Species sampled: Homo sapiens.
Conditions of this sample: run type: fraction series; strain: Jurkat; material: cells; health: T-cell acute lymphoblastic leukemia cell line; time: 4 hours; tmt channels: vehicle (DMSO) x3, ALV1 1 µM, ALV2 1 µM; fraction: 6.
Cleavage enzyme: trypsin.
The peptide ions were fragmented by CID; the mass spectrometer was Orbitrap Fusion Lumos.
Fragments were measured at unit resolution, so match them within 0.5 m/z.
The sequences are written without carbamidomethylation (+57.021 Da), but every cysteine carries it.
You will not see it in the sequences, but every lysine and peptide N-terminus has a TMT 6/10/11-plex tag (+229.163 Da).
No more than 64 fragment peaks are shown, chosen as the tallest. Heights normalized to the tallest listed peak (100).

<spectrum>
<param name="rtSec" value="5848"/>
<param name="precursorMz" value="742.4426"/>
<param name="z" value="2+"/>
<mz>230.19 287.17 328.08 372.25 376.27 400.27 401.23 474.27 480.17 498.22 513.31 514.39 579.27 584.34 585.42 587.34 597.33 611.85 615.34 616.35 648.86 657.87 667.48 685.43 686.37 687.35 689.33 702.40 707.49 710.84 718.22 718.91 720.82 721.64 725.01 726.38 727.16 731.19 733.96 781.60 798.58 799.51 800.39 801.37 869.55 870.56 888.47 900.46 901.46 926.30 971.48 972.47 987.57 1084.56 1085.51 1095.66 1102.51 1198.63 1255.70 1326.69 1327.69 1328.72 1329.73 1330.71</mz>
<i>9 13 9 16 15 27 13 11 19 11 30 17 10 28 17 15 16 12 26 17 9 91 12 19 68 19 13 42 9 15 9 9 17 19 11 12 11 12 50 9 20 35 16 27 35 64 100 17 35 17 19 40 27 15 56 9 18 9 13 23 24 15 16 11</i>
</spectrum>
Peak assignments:
| m/z | ion |
|---|---|
| 615.34 | y6+ |
| 686.37 | y7+ +A |
| 799.51 | y8+ +L |
| 900.46 | y9+ +T |
| 971.48 | y10+ +A |
| 1084.56 | y11+ +L |
| 287.17 | b1+ +G |
| 400.27 | b2+ +I |
| 513.31 | b3+ +L |
| 584.34 | b4+ +A |
| 685.43 | b5+ +T |
| 798.58 | b6+ +L |
| 869.55 | b7+ +A |
| 597.33 | y6-H2O+ |
| 667.48 | b5-H2O+ |
| 372.25 | a2+ |
| 687.35 | y7+ isotope |
| 800.39 | y8+ isotope |
Assignment: GILATLAPQAGSR - 0.99
Modifications: only the fixed ones | Molecular formula: C62[13C]4H115N18[15N]O19 | Theoretical neutral mass: 1482.8721 Da | Error: -1.0 ppm | Explained intensity: 30% | Neutral mass: 1482.871 Da | Order not fixed by the main ion series: P8-R13